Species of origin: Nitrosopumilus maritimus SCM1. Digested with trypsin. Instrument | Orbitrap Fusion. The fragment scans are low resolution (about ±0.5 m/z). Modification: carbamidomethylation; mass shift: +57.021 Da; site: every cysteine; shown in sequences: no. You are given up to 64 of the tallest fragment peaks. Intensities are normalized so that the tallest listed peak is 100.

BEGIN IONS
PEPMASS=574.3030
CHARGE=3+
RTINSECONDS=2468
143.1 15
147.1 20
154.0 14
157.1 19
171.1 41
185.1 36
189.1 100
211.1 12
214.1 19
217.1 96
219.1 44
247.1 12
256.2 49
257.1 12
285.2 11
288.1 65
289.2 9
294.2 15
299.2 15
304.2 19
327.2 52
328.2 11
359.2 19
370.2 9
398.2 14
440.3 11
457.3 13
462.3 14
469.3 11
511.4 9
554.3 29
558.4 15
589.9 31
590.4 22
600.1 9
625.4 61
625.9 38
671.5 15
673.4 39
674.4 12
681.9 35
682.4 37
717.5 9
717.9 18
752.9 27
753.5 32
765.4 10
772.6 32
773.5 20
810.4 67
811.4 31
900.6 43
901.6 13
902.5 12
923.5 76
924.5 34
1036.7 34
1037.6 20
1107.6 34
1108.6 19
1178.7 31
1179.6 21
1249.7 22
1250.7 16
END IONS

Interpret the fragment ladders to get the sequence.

The 3+ precursor ion, m/z 574.3030, has neutral mass 1719.887 Da.

The y-ion series, read from the C-terminus, with a start of 19.018 (water plus a proton):
y1 147.1: +128.1 = K/Q
y2 294.2: +147.1 = F
y3 457.3: +163.1 = Y
y5 673.4: +216.1 = tentatively D + T, or E + S, order unknown
y6 810.4: +137.0 = H
y7 923.5: +113.1 = L/I
y8 1036.7: +113.2 = L/I
y9 1107.6: +70.9 = A
y10 1178.7: +71.1 = A
y11 1249.7: +71.0 = A
Last y -> MH+ (whole peptide): 471.2 = residues left unassigned

b ladder, starting at 1.007 for a proton, read from the N-terminus:
b2 217.1: +216.1 = tentatively D + T, or E + S, order unknown
b3 288.1: +71.0 = A
b4 359.2: +71.1 = A

From b 359.2, y 1249.7 and the neutral mass: 113.0 = L/I

That gives [216.1 Da]AALAAALLH[216.1 Da]YF(K/Q); these steps do not settle the rest. Any L could be I.

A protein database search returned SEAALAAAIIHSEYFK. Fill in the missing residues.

216.1: SE, 216.075 by calculation
216.1: SE, 216.075 by calculation
Whole peptide: calculated 1719.883 Da, measured 1719.887.

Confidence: 0.99
Peaks accounted for: [(189.1, "a2"), (217.1, "b2"), (923.5, "y7"), (810.4, "y6"), (288.1, "b3"), (625.4, "y11++"), (673.4, "y5"), (681.9, "y12++"), (1107.6, "y9"), (924.5, "y7 isotope"), (1036.7, "y8"), (811.4, "y6 isotope"), (589.9, "y10++"), (1178.7, "y10"), (554.3, "y9++"), (752.9, "y14++"), (1249.7, "y11"), (1179.6, "y10 isotope"), (147.1, "y1"), (1037.6, "y8 isotope"), (1108.6, "y9 isotope"), (359.2, "b4"), (1250.7, "y11 isotope"), (294.2, "y2"), (462.3, "y7++"), (457.3, "y3"), (674.4, "y5 isotope"), (440.3, "y3-NH3"), (370.2, "y9+++"), (717.5, "y13++")]